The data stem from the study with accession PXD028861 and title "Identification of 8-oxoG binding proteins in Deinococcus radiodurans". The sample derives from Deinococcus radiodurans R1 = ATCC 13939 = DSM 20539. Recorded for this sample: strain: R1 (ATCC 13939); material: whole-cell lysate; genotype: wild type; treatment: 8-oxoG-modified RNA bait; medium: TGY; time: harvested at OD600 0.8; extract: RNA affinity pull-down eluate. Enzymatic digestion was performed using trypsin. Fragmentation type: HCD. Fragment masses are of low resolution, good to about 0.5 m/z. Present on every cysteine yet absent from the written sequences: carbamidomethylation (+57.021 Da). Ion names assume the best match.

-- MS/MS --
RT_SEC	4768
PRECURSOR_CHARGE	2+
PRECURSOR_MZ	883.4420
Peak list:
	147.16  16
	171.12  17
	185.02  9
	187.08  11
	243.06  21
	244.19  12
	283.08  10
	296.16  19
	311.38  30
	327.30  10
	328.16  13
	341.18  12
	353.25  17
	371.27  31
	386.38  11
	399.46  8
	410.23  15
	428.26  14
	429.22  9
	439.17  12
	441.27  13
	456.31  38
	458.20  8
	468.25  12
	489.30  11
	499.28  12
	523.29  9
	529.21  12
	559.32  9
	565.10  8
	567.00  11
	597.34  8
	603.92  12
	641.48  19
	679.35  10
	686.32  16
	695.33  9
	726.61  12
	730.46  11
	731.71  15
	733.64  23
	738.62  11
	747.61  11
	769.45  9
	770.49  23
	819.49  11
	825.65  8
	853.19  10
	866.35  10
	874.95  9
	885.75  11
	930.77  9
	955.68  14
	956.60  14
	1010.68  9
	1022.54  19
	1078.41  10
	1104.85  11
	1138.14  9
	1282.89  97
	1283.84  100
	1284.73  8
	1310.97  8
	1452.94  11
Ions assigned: y1 +K = 147.16, y4 +AAP = 386.38, y6 +WN = 686.32, y9 +APT = 955.68, y12 +PDD = 1282.89, y14 +GL = 1452.94, b2 +EL = 243.06, b4 +AG = 371.27, y7-H2O = 769.45, y7-NH3 = 770.49, b3-H2O = 296.16, b4-H2O = 353.25, a5 = 456.31
Sequence: ELAGLPDDAPTWNAAPK (confidence 0.99)
Modifications: none
Mass error: +0.7 ppm
Bonds covered: 8 of 16
Taxon: Deinococcus radiodurans
Neutral mass: 1764.869 Da